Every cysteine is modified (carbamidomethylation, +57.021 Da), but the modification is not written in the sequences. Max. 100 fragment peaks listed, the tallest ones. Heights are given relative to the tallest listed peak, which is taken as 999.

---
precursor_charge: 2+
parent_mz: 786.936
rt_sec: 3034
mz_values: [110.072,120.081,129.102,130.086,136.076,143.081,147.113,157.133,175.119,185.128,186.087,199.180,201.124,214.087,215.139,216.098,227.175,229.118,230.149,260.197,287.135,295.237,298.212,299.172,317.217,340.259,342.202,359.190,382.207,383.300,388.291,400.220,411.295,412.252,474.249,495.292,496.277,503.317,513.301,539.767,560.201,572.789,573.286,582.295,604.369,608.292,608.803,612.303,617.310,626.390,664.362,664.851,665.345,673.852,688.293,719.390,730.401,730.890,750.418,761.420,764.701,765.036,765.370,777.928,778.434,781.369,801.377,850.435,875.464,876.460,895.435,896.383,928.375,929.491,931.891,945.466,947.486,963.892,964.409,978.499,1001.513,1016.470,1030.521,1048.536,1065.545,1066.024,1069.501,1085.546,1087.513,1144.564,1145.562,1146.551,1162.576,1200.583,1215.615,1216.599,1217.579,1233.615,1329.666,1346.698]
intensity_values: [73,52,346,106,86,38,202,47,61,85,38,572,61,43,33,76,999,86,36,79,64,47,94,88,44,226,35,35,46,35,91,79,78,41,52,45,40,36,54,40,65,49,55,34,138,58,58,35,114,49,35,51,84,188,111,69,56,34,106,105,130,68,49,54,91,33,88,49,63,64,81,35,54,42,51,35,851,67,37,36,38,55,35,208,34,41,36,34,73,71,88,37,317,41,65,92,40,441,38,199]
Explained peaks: 147.11 = y1 +K | 260.20 = y2 +I | 388.29 = y3 +K | 503.32 = y4 +D | 604.37 = y5 +T | 719.39 = y6 +D | 850.44 = y7 +M | 947.49 = y8 +P | 474.25 = y8++ | 1048.54 = y9 +T | 1162.58 = y10 +N | 1233.62 = y11 +A | 617.31 = y11++ | 1346.70 = y12 +I | 673.85 = y12++ | 730.40 = y13++ +L | 227.18 = b2 +IL | 340.26 = b3 +I | 411.30 = b4 +A | 626.39 = b6 +NT | 129.10 = y1-H2O | 130.09 = y1-NH3 | 1030.52 = y9-H2O | 1144.56 = y10-H2O | 572.79 = y10-H2O++ | 608.80 = y11-NH3++ | 1329.67 = y12-NH3 | 664.85 = y12-H2O++ | 665.35 = y12-NH3++ | 199.18 = a2 | 383.30 = a4 | 777.93 = precursor-H2O++ | 157.13 = internal IA-CO | 185.13 = internal IA | 186.09 = internal AN | 216.10 = internal NT | 287.14 = internal ANT | 298.21 = internal LIA | 299.17 = internal IAN | 400.22 = internal IANT | 560.20 = internal PMDTD | 688.29 = internal PMDTDK | 573.29 = y10-H2O++ iso1 | 778.43 = precursor-H2O++ iso1 | 1145.56 = y10-H2O iso1
Possible sequences:
- ILIANTPMDTDKIK | almost certain
Formula: C69H121N17O22S
Share of listed intensity explained: 70%
Bonds covered: 13 of 13
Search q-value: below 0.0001
Protein match: T-complex protein 1 subunit beta (A0A7M7LNN9)
Neutral mass: 1571.857 Da

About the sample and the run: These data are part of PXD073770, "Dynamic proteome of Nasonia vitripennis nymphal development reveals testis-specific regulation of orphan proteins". The sample originates from Nasonia vitripennis. Enzyme used for proteolysis: trypsin. MS/MS acquired on Q Exactive HF.